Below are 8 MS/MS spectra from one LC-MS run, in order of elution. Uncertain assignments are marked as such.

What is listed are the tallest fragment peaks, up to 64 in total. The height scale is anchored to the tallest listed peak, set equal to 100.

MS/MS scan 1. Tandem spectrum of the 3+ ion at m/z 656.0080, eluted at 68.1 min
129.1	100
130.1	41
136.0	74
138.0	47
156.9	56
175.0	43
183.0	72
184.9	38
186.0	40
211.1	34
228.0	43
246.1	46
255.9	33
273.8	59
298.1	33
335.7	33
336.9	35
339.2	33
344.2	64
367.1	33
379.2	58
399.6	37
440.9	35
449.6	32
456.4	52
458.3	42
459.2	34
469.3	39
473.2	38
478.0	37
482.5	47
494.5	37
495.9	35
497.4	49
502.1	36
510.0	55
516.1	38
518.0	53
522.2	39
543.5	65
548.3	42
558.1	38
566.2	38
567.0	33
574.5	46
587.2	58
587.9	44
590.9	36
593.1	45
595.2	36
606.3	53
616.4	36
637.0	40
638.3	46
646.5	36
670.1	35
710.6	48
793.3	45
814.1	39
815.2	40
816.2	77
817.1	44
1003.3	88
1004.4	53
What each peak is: a1 or y1-H2O 129.1, immonium Y 136.0, y2 246.1, y4 456.4, b9 2+ 482.5, y9 2+ 502.1, b5 516.1, y5 543.5, b6 or b11 2+ 587.2, y7 793.3, b8 816.2, b8 iso1 817.1
Ranked matches: {"RSSQGATQM(+15.99)PLYSSPIVK": 0.99}
Precursor error: +1.6 ppm; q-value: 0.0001; Source protein: Hormone-sensitive lipase (LIPE, Q05469); Residues: 949-966; Precursor neutral mass: 1965.002 Da; Order not shown by the fragments: R1-G5, A6-Q8, P10-L11, Y12-S13, P15-I16, V17-K18

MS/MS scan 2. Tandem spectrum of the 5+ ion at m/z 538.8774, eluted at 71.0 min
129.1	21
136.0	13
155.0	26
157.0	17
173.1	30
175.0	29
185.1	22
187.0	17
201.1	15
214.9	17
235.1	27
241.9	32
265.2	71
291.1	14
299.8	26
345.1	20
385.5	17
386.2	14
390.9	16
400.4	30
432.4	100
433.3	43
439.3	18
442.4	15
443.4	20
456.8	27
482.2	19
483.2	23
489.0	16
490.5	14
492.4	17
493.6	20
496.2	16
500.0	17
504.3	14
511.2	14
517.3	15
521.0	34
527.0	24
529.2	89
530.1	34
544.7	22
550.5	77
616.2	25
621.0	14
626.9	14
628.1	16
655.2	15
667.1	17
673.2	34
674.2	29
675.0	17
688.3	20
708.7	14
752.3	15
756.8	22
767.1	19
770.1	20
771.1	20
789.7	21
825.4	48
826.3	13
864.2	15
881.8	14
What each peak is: y1 175.0, b2 235.1, y5 2+ 265.2, y3 345.1, b8 2+ 400.4, y4 432.4, b9 2+ 456.8, b5-H2O 482.2, b10 2+ 492.4, b5 500.0, y5-H2O 511.2, y5 529.2, y5 iso1 530.1, b17 3+ 550.5, y6 616.2, b13 2+ 621.0, b6 628.1, y7 673.2, y8-H2O 752.3, b16 2+ 789.7, b17 2+ 825.4
Ranked matches: {"HPGAHQGNLASGLHSNAIASPGSPSLGR": 0.99}
Precursor error: +2.7 ppm; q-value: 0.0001; Source protein: Tensin-1 (TNS1, Q9HBL0); Residues: 1379-1406; Precursor neutral mass: 2689.351 Da; Order not shown by the fragments: H1-P2, G3-H5, G7-N8, S11-L13, H14-N16, I18-P21, L26-G27

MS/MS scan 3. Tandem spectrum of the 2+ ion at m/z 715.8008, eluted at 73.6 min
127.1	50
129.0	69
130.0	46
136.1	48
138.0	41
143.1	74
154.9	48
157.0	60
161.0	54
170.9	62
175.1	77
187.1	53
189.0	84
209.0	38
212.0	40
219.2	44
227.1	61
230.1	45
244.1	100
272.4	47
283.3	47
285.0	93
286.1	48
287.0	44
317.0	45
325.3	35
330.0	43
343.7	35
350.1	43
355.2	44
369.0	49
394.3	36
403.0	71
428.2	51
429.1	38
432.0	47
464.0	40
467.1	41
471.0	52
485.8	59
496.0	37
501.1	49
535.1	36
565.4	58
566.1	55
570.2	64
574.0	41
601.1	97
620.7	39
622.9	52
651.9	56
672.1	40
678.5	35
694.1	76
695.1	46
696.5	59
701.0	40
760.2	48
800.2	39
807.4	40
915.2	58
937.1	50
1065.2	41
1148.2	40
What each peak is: y1-H2O 157.0, y1 175.1, y4 566.1, y6 694.1, y7 807.4, y9 1065.2
Ranked matches: {"AM(+15.99)M(+15.99)EEIAGFEDR": 0.90}
Precursor error: +1.2 ppm; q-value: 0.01; Source protein: Nesprin-1 (SYNE1, Q8NF91); Residues: 3968-3979; Precursor neutral mass: 1429.587 Da; Order not shown by the fragments: A1-M3, A7-G8, F9-D11

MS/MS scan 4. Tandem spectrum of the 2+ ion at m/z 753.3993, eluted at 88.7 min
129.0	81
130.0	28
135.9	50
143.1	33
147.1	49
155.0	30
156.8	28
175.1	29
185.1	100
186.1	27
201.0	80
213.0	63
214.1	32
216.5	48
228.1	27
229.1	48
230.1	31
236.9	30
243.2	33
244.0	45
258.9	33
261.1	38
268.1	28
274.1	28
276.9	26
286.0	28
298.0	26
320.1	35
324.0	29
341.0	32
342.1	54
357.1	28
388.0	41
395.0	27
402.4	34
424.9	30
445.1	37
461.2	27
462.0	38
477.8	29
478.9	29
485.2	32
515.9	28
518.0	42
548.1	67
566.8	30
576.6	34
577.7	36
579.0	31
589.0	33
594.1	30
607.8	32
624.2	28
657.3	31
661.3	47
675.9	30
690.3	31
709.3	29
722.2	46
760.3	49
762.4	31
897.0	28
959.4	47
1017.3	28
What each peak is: y1-H2O 129.0, y1 147.1, a2 185.1, b2 213.0, y2 261.1, b3-H2O 324.0, b3 342.1, y3-NH3 357.1, y4 461.2, y5 548.1, y6 661.3, y7 760.3, y9 1017.3
Ranked matches: {"LVEM(+15.99)EQVLSSLNK": 0.99}
Precursor error: +2.2 ppm; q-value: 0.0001; Source protein: ABC-type organic anion transporter ABCA8 (ABCA8, O94911); Residues: 818-830; Precursor neutral mass: 1504.784 Da; Order not shown by the fragments: L1-V2, E5-Q6, S10-L11

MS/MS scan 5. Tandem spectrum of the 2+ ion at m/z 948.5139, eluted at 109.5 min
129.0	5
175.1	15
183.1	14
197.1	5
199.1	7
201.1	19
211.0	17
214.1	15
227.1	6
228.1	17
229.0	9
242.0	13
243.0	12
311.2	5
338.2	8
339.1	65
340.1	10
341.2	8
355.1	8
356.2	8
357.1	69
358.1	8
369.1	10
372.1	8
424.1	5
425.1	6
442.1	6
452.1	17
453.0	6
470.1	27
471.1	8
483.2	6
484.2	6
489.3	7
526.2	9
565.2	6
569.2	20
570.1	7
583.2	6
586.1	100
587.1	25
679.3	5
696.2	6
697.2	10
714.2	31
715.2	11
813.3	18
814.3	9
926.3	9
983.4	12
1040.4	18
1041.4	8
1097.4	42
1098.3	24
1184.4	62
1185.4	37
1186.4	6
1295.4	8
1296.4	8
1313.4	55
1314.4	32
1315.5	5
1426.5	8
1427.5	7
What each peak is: y1-H2O 129.0, b2-H2O 199.1, y2-H2O 242.0, y3-H2O 339.1, y3 357.1, y3 iso1 358.1, b4-H2O 369.1, b6-NH3 569.2, b6-NH3 iso1 570.1, b6 586.1, b6 iso1 587.1, b7-H2O 696.2, b7-NH3 697.2, b7 714.2, b7 iso1 715.2, b10 1097.4, b10 iso1 1098.3
Ranked matches: {"DTLGQAQQRVAELEPLK": 0.55}
Precursor neutral mass: 1895.013 Da

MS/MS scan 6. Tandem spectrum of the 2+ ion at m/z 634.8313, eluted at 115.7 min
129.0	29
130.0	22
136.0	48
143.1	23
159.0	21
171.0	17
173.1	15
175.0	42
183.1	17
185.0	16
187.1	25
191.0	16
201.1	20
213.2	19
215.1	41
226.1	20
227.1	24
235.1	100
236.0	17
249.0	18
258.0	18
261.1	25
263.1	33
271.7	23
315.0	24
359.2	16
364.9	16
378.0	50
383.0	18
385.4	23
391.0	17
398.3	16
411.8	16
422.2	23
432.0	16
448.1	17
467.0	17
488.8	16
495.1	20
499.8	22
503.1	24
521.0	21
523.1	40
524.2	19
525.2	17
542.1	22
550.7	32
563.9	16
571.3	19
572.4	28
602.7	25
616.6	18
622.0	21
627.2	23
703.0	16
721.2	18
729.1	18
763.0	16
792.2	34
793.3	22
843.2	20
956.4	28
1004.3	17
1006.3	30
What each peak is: y1-H2O 129.0, a2 235.1, y2-NH3 258.0, b2 263.1, b3 378.0, y3 422.2, y4 523.1, y4 iso1 524.2, y5 622.0, y6 721.2, y7 792.2, y7 iso1 793.3, y9 1006.3
Ranked matches: {"DFDVAVVTFQK": 0.99}
Precursor error: +2.5 ppm; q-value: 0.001; Source protein: Protein mono-ADP-ribosyltransferase PARP14 (PARP14, Q460N5); Residues: 187-197; Precursor neutral mass: 1267.648 Da; Order not shown by the fragments: D1-F2, F9-K11

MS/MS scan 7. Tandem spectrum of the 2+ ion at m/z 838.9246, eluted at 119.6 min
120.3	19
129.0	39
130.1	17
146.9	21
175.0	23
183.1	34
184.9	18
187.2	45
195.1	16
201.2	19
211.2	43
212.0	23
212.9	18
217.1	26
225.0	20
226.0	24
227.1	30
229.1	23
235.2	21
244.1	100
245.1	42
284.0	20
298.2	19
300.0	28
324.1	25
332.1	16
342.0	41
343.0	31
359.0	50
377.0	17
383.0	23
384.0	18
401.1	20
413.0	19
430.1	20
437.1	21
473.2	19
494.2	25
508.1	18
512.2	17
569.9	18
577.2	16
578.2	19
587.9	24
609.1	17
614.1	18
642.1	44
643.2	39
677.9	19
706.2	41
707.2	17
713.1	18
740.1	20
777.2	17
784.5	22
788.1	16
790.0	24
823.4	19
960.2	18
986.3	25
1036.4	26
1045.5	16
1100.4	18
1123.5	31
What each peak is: y1-H2O 129.0, y1 146.9, b2-NH3 195.1, b3-NH3 342.0, b3 359.0, b4-NH3 473.2, y4 494.2, b5 577.2, y5 609.1, y6 706.2, y6 iso1 707.2, y7 777.2, y10 1100.4
Ranked matches: {"NPFMSPLLAPDSM(+15.99)LK": 0.99}
Precursor error: +2.0 ppm; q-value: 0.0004; Source protein: Hormone-sensitive lipase (LIPE, Q05469); Residues: 967-981; Precursor neutral mass: 1675.835 Da; Order not shown by the fragments: N1-F3, M4-S5, P6-L8, S12-L14

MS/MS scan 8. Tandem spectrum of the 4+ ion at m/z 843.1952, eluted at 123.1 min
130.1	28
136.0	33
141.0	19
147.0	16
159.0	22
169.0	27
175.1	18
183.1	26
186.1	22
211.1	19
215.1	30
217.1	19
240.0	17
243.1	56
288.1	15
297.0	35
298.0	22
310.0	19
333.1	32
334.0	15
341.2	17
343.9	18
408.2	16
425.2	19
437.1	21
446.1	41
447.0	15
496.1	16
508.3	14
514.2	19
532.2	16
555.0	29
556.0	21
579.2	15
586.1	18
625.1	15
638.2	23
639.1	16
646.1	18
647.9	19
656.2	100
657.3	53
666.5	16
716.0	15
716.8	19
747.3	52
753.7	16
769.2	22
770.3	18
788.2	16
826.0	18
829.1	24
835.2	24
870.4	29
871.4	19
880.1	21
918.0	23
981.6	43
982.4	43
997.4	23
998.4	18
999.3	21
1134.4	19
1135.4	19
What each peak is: y1 147.0, a2 215.1, b2 243.1, y3 333.1, y4 446.1, y4 iso1 447.0, b5 586.1, y12 2+ 647.9, y6 656.2, y6 iso1 657.3, y7 or y14 2+ 769.2, y8 870.4, y8 iso1 871.4, b18 2+ 982.4, b9 997.4, b10 1134.4
Ranked matches: {"LELDDPSKVHPAEPFTGELPAQQTLPILGEK": 0.99}
Precursor error: +0.4 ppm; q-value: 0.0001; Source protein: Acetyl-CoA carboxylase 2 (ACACB, O00763); Residues: 961-991; Precursor neutral mass: 3368.752 Da; Order not shown by the fragments: L1-E2, L3-D5, P6-V9, P11-E18, P20-Q23, T24-L25, P26-I27, G29-E30

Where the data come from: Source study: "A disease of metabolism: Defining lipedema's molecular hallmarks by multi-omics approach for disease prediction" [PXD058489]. In terms of species, the sample is from Homo sapiens. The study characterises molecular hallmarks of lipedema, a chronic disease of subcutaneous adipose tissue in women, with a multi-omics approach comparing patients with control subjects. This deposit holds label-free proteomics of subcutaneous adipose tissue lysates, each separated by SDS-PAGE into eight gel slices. The sample: run type: fraction series; material: subcutaneous adipose tissue; fraction: gel slice 1. The proteins had been digested by trypsin. What were the spectra measured on? Orbitrap Fusion Lumos. The fragment scans are low resolution (about ±0.5 m/z).